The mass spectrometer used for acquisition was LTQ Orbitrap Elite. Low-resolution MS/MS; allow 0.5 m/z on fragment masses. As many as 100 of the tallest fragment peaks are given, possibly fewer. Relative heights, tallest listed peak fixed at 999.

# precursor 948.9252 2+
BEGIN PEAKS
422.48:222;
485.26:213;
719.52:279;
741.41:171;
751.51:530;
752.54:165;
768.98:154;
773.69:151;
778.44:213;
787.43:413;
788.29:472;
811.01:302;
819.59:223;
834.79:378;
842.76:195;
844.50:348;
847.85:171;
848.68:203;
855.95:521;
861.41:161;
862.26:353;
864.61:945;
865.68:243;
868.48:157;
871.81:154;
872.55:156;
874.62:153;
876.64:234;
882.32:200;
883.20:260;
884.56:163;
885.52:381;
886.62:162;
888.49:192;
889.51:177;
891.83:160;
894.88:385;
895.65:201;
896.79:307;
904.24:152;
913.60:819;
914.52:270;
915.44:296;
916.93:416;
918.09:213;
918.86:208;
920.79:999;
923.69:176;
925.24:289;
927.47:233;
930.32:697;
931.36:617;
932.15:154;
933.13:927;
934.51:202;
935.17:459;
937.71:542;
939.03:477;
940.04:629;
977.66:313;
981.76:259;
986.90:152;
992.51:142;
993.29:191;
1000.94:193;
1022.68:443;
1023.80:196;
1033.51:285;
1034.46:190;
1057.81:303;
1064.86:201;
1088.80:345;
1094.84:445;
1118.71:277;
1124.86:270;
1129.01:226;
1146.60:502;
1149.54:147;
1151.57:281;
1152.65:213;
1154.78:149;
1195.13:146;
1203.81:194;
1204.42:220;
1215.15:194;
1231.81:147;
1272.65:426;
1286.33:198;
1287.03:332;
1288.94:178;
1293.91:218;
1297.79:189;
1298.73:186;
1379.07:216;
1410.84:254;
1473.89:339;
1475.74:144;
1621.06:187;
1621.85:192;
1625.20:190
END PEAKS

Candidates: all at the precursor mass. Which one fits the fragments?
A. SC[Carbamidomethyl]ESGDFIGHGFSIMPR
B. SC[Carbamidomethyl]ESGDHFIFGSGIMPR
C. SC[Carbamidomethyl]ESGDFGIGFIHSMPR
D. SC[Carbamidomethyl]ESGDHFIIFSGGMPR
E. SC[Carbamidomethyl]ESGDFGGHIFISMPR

D = SC[Carbamidomethyl]ESGDHFIIFSGGMPR. Counting the matched b and y ions gives 3 for A, 8 for B, 3 for C, 12 for D and 5 for E.

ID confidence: 0.95
Marked peaks: 751.51 (y7) | 752.54 (y7 isotope) | 862.26 (b16++) | 864.61 (y8) | 865.68 (y8 isotope) | 940.04 (parent-H2O++) | 977.66 (y9) | 1033.51 (b9) | 1034.46 (b9 isotope) | 1124.86 (y10) | 1146.60 (b10)